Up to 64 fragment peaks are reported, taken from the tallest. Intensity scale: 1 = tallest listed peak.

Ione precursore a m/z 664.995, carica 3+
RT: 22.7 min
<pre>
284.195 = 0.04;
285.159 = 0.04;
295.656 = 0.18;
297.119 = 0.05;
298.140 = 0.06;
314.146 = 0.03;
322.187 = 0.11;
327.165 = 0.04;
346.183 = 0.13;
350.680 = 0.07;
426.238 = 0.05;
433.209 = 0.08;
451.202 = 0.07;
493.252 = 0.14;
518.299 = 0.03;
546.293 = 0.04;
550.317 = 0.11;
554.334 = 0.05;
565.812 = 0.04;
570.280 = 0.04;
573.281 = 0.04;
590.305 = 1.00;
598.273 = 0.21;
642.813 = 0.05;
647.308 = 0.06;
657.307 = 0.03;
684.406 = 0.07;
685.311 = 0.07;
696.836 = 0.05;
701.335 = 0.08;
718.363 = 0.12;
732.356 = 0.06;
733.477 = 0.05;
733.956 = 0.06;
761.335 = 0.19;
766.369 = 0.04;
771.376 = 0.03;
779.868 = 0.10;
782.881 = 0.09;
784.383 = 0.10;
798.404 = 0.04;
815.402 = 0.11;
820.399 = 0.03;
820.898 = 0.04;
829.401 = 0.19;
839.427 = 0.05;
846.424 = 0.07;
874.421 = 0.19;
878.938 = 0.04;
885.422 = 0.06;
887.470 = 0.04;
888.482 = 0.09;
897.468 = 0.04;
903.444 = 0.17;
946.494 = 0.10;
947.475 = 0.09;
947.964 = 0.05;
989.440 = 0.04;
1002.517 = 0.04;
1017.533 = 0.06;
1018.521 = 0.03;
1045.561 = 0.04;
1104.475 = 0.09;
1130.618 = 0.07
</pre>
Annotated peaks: 298.140 is b3-H2O, 590.305 is b12++, 696.836 is y13++, 732.356 is y14++, 782.881 is y15++, 839.427 is y16++, 947.475 is y18++
Sequence: VSELTAAVEAAHADHASWK [highly likely]
Modifications: none; Molecular formula: C87H133N25O29; Calculated monoisotopic mass: 1991.9701 Da; Share of listed intensity explained: 25%; Protein: Uncharacterized protein (MXAN_1142, Q1DD71); Organism: Myxococcus xanthus; Neutral mass: 1991.963 Da; Order not fixed by the main ion series: S2-E3, A7-H12, A13-K19

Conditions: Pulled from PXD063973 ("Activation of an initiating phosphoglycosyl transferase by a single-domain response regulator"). Species sampled: Myxococcus xanthus DK 1622. The sample: strain: DK1622 background; material: cells. The sample was digested using trypsin. Instrument = Orbitrap Exploris 480; fragmentation = HCD.